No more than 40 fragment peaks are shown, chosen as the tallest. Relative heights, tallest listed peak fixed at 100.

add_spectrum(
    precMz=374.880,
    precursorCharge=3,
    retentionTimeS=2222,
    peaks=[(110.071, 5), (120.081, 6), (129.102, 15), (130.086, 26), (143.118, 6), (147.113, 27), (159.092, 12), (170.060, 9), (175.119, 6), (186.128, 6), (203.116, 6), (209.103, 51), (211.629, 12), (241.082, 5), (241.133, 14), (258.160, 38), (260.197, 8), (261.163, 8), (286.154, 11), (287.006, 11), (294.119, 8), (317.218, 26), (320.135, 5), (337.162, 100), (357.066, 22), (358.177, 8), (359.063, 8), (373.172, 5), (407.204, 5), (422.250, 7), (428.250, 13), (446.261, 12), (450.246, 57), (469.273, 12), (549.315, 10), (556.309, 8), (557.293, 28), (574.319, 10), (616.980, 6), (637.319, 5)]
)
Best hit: AHQLVQEGLK - 99%
Monoisotopic mass: 1121.6193 Da; Protein: Serine/threonine-protein phosphatase (CHLRE_06g308350v5, A8IMP0); Location: 237-246; Taxon: Chlamydomonas reinhardtii; Observed mass: 1121.618 Da; Order taken from the database: A1-H2
What each peak is: imm H at 110.071 | y1-H2O+ at 129.102 | y1-NH3+ at 130.086 | y1+ at 147.113 | b2+ at 209.103 | y2+ at 260.197 | y3+ at 317.218 | b3-NH3+ at 320.135 | b3+ at 337.162 | a4+ at 422.250 | y4-H2O+ at 428.250 | y4+ at 446.261 | b4+ at 450.246 | int. QLVQ at 469.273 | b5+ at 549.315 | y5-H2O+ at 556.309 | y5-NH3+ at 557.293 | y5+ at 574.319

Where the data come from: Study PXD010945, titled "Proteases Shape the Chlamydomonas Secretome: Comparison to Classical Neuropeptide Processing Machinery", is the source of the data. Material from Chlamydomonas reinhardtii was analysed. Sample details: material: soluble secretome of mating gametes; extract: SDS-PAGE gel slice, tryptic digest. Proteins were proteolysed with trypsin. The instrument used was Orbitrap Fusion.